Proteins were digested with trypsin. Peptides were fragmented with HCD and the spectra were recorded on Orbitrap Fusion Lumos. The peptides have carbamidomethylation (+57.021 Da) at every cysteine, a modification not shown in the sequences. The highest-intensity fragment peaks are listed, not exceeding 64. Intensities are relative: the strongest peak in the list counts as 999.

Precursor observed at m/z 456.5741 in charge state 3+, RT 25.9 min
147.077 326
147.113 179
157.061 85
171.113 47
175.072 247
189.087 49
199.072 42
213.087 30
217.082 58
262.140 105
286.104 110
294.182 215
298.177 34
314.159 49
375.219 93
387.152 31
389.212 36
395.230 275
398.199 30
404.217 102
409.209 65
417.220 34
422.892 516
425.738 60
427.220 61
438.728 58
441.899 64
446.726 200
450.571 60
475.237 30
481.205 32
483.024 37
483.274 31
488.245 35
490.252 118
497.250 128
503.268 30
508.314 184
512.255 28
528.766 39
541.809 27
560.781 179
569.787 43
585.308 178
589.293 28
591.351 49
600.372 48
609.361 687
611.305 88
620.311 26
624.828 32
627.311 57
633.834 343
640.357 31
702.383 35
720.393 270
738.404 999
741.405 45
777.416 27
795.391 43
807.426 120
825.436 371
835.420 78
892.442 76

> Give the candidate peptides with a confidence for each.
TPIRSWHDIDK (0.99)

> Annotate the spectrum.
[(147.113, "y1"), (171.113, "a2"), (262.140, "y2"), (294.182, "b3-H2O"), (314.159, "y5(2+)"), (422.892, "y10(3+)"), (450.571, "precursor-H2O(3+)"), (481.205, "internal HDID"), (488.245, "b8-H2O(2+)"), (490.252, "y4"), (497.250, "b8(2+)"), (528.766, "y8(2+)"), (585.308, "y9(2+)"), (611.305, "b10(2+)"), (624.828, "y10-H2O(2+)"), (627.311, "y5"), (633.834, "y10(2+)"), (640.357, "internal PIRSW"), (741.405, "b6"), (777.416, "internal PIRSWH")]
Further peaks fit a co-eluting peptide: SSETLTFK (2+), giving b2 175.072, y3 395.230, y4 508.314, y5 609.361, y6 738.404, y7 825.436